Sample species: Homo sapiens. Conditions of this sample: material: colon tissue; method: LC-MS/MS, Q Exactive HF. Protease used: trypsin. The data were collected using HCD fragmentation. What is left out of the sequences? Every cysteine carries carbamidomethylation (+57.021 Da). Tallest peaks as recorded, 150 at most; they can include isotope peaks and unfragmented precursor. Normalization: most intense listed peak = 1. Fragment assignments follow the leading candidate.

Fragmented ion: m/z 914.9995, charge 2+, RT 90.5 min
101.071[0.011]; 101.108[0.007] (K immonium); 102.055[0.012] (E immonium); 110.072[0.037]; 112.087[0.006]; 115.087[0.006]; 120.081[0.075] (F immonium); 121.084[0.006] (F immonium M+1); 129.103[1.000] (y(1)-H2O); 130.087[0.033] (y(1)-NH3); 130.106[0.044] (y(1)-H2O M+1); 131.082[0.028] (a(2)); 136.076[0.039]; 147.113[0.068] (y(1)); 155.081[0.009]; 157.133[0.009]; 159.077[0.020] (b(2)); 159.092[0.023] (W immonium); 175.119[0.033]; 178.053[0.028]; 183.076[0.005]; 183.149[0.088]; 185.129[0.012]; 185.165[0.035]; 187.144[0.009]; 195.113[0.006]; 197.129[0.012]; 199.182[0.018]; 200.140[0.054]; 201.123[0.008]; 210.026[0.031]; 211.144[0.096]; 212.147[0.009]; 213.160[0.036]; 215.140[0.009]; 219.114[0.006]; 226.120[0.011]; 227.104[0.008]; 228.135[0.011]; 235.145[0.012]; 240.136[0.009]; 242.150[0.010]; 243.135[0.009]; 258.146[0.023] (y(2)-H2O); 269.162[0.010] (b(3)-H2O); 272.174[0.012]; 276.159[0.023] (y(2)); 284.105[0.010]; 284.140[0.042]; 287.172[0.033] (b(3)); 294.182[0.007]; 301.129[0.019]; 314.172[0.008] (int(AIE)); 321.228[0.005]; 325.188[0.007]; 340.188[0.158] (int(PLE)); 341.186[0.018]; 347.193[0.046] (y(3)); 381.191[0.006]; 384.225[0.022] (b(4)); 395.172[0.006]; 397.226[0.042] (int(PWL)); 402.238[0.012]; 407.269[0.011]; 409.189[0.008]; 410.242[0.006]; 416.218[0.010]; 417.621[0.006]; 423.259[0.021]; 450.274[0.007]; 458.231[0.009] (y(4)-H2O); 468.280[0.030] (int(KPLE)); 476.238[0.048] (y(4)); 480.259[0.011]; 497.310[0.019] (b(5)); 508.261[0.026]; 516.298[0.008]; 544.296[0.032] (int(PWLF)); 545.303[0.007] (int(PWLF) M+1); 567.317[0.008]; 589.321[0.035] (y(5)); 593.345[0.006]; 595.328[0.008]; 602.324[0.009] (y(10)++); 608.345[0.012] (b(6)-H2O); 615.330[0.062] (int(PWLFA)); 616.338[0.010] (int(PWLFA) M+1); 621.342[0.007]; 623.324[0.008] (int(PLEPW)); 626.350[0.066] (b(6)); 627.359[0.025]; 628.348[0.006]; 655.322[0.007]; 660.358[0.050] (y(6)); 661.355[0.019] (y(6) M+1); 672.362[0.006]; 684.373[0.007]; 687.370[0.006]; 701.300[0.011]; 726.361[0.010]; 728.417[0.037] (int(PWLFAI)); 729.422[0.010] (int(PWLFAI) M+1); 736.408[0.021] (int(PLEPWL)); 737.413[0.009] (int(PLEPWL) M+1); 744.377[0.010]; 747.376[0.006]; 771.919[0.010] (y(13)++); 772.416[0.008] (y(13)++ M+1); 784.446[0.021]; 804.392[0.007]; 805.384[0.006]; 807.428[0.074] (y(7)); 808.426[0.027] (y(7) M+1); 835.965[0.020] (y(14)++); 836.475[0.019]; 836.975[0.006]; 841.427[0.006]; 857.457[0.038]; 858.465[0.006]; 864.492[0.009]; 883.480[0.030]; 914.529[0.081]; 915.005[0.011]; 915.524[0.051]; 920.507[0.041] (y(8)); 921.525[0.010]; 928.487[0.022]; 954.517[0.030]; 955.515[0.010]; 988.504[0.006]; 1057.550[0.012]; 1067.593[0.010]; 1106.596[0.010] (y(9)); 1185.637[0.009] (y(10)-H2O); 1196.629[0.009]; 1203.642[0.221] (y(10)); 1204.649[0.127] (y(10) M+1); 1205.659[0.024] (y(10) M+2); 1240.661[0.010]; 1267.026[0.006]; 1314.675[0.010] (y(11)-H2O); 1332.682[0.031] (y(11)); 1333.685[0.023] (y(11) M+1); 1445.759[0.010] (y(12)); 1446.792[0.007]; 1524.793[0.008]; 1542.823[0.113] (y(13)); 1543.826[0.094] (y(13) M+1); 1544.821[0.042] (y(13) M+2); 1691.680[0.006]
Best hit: SAKPLEPWLFAIEAEK (confident, 99%)
Mods: none
Chemical formula: C87H133N19O24
Theoretical neutral mass: 1827.9771 Da
Precursor mass error: +4.0 ppm
Share of listed intensity explained: 67%
Organism: Homo sapiens
Precursor neutral mass: 1827.984 Da